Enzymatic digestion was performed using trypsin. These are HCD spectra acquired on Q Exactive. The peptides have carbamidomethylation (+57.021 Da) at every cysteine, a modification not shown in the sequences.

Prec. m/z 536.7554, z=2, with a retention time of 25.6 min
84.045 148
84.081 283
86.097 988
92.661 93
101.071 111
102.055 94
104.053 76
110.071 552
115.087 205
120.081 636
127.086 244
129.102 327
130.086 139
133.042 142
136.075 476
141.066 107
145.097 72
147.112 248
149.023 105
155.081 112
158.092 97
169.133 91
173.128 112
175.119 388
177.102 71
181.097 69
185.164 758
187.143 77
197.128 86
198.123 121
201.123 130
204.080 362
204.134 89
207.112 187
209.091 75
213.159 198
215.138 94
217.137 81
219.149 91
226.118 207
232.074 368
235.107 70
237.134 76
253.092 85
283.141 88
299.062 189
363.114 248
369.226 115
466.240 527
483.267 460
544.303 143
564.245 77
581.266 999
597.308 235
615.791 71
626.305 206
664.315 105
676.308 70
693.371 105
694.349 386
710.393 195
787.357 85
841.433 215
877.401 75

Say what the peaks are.
86.10 -> imm. L/I, 104.05 -> imm. M, 133.04 -> a_1, 158.09 -> y_1-NH3, 175.12 -> y_1, 204.08 -> a_2, 232.07 -> b_2, 363.11 -> b_3, 466.24 -> y_4-NH3, 483.27 -> y_4, 597.31 -> y_5, 693.37 -> y_6-NH3, 710.39 -> y_6, 841.43 -> y_7

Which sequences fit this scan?
CAMLNPPNR
ID confidence: 99%

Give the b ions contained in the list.
b2 and b3.

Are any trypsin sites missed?
Missed cleavages: none.

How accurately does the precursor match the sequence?
Computed m/z 536.7550, giving +0.8 ppm error.